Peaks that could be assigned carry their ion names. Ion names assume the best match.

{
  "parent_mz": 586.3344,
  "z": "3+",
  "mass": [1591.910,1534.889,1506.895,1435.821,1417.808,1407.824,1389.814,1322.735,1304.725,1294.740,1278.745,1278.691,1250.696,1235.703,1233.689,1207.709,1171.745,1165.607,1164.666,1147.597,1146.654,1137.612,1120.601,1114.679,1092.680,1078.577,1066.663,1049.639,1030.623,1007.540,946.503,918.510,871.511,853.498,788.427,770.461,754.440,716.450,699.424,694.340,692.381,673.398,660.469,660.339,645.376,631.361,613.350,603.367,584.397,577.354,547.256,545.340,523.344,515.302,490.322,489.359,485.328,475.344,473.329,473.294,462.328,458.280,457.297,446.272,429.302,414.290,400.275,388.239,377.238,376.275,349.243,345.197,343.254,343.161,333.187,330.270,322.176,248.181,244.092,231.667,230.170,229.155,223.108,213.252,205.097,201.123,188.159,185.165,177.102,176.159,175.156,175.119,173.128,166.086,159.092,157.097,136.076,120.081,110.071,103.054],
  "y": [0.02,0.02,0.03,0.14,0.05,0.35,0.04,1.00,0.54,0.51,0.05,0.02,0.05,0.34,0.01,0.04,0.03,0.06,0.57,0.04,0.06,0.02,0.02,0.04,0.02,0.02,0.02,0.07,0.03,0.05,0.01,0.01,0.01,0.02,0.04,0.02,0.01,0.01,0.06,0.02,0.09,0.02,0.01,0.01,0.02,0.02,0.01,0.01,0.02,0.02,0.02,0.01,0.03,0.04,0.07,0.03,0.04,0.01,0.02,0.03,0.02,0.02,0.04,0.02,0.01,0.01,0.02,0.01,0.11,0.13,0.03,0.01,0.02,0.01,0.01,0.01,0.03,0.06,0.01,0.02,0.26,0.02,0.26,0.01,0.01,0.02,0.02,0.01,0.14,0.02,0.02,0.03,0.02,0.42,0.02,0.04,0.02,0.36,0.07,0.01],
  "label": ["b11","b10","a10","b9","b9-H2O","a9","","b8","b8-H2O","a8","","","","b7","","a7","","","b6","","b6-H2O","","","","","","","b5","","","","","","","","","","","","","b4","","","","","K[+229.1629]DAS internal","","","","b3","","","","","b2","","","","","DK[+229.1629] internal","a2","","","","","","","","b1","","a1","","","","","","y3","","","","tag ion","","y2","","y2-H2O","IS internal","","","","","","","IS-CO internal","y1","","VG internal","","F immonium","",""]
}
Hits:
1) [+229.1629]-FISDK[+229.1629]DASIVGF | secure, 99%
Modified residues: a TMT 6/10/11-plex tag on the N-terminus and a TMT 6/10/11-plex tag on K5
Chemical formula: C76[13C]8H131N15[15N]2O23
Calculated mass: 1755.9813 Da
Error: +0.1 ppm
Matched intensity: 75%
Backbone bonds with an ion: 11 of 11
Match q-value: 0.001
Protein match: Protein disulfide-isomerase A3 (PDIA3, P30101)
Position in protein: 148-159
Organism: Homo sapiens
Precursor neutral mass: 1755.981 Da
Peptide ends: one end was not made by the enzyme
Order taken from the database: none

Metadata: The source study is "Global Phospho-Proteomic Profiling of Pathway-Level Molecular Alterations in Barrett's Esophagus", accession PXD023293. In terms of species, the sample is from Homo sapiens. Recorded for this sample: material: esophageal biopsy; multiplexed: Barrett's esophagus, paired adjacent normal and non-Barrett's control biopsies. Proteins were proteolysed with trypsin. These spectra were measured on Q Exactive HF-X. Fragment peaks have been charge-reduced to 1+ wherever their charge could be determined.